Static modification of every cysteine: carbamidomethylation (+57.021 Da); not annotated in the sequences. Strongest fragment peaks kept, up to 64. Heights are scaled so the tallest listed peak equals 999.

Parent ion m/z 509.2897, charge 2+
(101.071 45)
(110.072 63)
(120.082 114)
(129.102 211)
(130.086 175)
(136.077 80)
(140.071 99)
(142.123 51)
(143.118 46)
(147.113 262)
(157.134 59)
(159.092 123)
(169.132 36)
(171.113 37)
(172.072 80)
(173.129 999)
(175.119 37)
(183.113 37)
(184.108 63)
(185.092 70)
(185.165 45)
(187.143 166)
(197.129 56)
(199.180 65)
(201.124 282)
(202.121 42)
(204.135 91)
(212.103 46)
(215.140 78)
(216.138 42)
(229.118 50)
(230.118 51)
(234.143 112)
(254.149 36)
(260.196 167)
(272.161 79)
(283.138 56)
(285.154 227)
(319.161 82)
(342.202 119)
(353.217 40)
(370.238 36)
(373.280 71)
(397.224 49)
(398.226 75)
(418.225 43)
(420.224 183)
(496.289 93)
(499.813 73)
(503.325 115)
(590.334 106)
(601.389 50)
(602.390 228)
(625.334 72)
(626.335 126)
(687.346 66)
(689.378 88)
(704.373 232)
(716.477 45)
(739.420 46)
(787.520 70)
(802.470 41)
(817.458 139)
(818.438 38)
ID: SLINGLWSK
Estimated confidence: 0.99
Alternative assignments: none close
Mods: none | Elemental formula: C47H76N12O13 | Precursor error: -0.6 ppm | Explained intensity: 49% | Backbone bonds with an ion: 6 of 8 | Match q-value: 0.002 | Order not shown by the fragments: S1-L2, G5-L6
Matched peaks:
(101.071 45) "n/a"
(110.072 63) "n/a"
(120.082 114) "n/a"
(129.102 211) "y1-H2O"
(130.086 175) "y1-NH3"
(136.077 80) "n/a"
(140.071 99) "n/a"
(142.123 51) "n/a"
(143.118 46) "internal GL-CO"
(147.113 262) "y1"
(157.134 59) "n/a"
(159.092 123) "W immonium"
(169.132 36) "n/a"
(171.113 37) "internal GL"
(172.072 80) "internal NG"
(173.129 999) "a2"
(175.119 37) "n/a"
(183.113 37) "b2-H2O"
(184.108 63) "n/a"
(185.092 70) "n/a"
(185.165 45) "n/a"
(187.143 166) "n/a"
(197.129 56) "n/a"
(199.180 65) "n/a"
(201.124 282) "b2"
(202.121 42) "n/a"
(204.135 91) "n/a"
(212.103 46) "n/a"
(215.140 78) "n/a"
(216.138 42) "n/a"
(229.118 50) "n/a"
(230.118 51) "n/a"
(234.143 112) "y2"
(254.149 36) "n/a"
(260.196 167) "n/a"
(272.161 79) "n/a"
(283.138 56) "n/a"
(285.154 227) "internal ING"
(319.161 82) "n/a"
(342.202 119) "n/a"
(353.217 40) "n/a"
(370.238 36) "n/a"
(373.280 71) "n/a"
(397.224 49) "n/a"
(398.226 75) "n/a"
(418.225 43) "n/a"
(420.224 183) "y3"
(496.289 93) "n/a"
(499.813 73) "n/a"
(503.325 115) "n/a"
(590.334 106) "y5"
(601.389 50) "n/a"
(602.390 228) "n/a"
(625.334 72) "n/a"
(626.335 126) "n/a"
(687.346 66) "y6-NH3"
(689.378 88) "n/a"
(704.373 232) "y6"
(716.477 45) "n/a"
(739.420 46) "n/a"
(787.520 70) "n/a"
(802.470 41) "n/a"
(817.458 139) "y7"
(818.438 38) "n/a"

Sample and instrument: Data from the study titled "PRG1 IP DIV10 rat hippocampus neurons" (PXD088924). Taxonomy: Rattus norvegicus. Recorded for this sample: material: primary hippocampal neurons, immunoprecipitate; time: 10 days in vitro. Protein digestion was performed with trypsin. Acquisition instrument: Q Exactive HF-X. Note that fragments of known charge are reported as if singly charged.